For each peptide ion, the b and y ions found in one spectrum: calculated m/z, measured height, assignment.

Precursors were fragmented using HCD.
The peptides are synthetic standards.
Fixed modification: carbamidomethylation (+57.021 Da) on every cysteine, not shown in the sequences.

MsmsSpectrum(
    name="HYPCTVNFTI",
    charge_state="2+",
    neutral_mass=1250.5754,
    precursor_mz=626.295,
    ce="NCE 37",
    peaks=[(132.102,45,"y1"),(233.150,57,"y2"),(301.130,100,"b2"),(558.213,20,"b4"),(659.261,49,"b5"),(758.329,29,"b6"),(872.372,60,"b7")]
)

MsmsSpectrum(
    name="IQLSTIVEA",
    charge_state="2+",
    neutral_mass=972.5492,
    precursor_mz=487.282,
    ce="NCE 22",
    peaks=[(219.098,46,"y2"),(543.314,37,"b5"),(656.398,100,"b6"),(755.466,82,"b7"),(884.509,21,"b8")]
)

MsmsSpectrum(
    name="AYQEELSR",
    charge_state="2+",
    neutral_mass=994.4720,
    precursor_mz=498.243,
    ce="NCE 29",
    peaks=[(175.119,7,"y1"),(235.108,28,"b2"),(252.642,1,"y4(2+)"),(262.151,26,"y2"),(363.166,9,"b3"),(375.235,20,"y3"),(381.193,14,"y6(2+)"),(462.725,10,"y7(2+)"),(492.209,2,"b4"),(504.278,32,"y4"),(621.251,1,"b5"),(633.320,85,"y5"),(761.379,100,"y6"),(924.442,3,"y7")]
)

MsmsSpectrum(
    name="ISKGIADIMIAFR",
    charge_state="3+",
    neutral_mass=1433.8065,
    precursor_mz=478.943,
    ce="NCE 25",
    peaks=[(175.119,4,"y1"),(197.116,1,"y3(2+)"),(201.123,4,"b2"),(253.658,9,"y4(2+)"),(285.684,1,"b6(2+)"),(319.178,11,"y5(2+)"),(322.187,13,"y2"),(329.218,1,"b3"),(343.198,8,"b7(2+)"),(375.720,1,"y6(2+)"),(386.240,4,"b4"),(393.224,69,"y3"),(399.740,6,"b8(2+)"),(465.260,3,"b9(2+)"),(499.324,3,"b5"),(506.309,100,"y4"),(521.802,1,"b10(2+)"),(557.320,1,"b11(2+)"),(570.361,3,"b6"),(617.852,2,"y11(2+)"),(637.349,55,"y5"),(661.368,9,"y12(2+)"),(685.388,49,"b7"),(750.433,3,"y6"),(798.472,38,"b8"),(865.460,1,"y7"),(929.512,16,"b9"),(936.497,1,"y8"),(1042.597,1,"b10"),(1049.581,1,"y9"),(1106.603,1,"y10")]
)

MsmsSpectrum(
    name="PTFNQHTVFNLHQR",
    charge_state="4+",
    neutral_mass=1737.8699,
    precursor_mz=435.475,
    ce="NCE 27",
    peaks=[(175.119,16,"y1"),(199.108,24,"b2"),(220.622,24,"y3(2+)"),(277.164,15,"y4(2+)"),(303.178,40,"y2"),(334.185,16,"y5(2+)"),(363.172,12,"b6(2+)"),(384.540,9,"y9(3+)"),(407.720,30,"y6(2+)"),(413.696,16,"b7(2+)"),(440.236,75,"y3"),(457.254,21,"y7(2+)"),(460.219,5,"b4"),(463.230,15,"b8(2+)"),(465.241,24,"y11(3+)"),(507.778,30,"y8(2+)"),(514.264,65,"y12(3+)"),(536.764,14,"b9(2+)"),(547.946,100,"y13(3+)"),(553.320,23,"y4"),(576.307,34,"y9(2+)"),(588.278,6,"b5"),(593.786,21,"b10(2+)"),(640.336,4,"y10(2+)"),(650.328,5,"b11(2+)"),(667.363,25,"y5"),(697.358,55,"y11(2+)"),(770.892,12,"y12(2+)"),(814.432,34,"y6"),(913.500,11,"y7"),(1014.548,5,"y8")]
)